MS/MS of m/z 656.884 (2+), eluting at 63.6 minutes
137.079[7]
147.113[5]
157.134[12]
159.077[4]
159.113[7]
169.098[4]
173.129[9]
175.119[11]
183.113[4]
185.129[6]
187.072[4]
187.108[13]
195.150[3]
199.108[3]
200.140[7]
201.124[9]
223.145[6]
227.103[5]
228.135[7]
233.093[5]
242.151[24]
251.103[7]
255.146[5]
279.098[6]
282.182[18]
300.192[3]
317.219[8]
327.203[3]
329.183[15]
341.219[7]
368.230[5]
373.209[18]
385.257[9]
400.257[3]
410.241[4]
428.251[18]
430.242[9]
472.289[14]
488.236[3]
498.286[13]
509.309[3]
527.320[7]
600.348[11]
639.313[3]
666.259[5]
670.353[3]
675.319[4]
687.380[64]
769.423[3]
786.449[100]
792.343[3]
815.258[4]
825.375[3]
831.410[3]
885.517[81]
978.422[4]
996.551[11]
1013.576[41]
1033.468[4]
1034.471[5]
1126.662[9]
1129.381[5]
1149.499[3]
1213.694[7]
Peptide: VSLQVVSQSPIR (prob. 0.99)
Mods: none; Species: Danio rerio
Annotation:
175.119: y1
385.257: y3
472.289: y4
600.348: y5
687.380: y6
786.449: y7
885.517: y8
1013.576: y9
1126.662: y10
1213.694: y11
187.108: b2
300.192: b3
428.251: b4
527.320: b5
368.230: y3-NH3
670.353: y6-NH3
769.423: y7-NH3
996.551: y9-NH3
498.286: y9-H2O 2+
169.098: b2-H2O
282.182: b3-H2O
410.241: b4-H2O
509.309: b5-H2O
159.113: a2
400.257: a4
173.129: SL-CO internal
183.113: SL-H2O internal
200.140: QV-CO internal
201.124: SL internal
228.135: QV internal
242.151: LQ internal
327.203: QVV internal
329.183: SLQ internal
341.219: LQV internal

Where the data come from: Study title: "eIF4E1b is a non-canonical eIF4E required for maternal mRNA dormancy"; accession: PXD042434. Taxonomy: Danio rerio. Enzyme used for proteolysis: trypsin. Fragment ions were generated by HCD.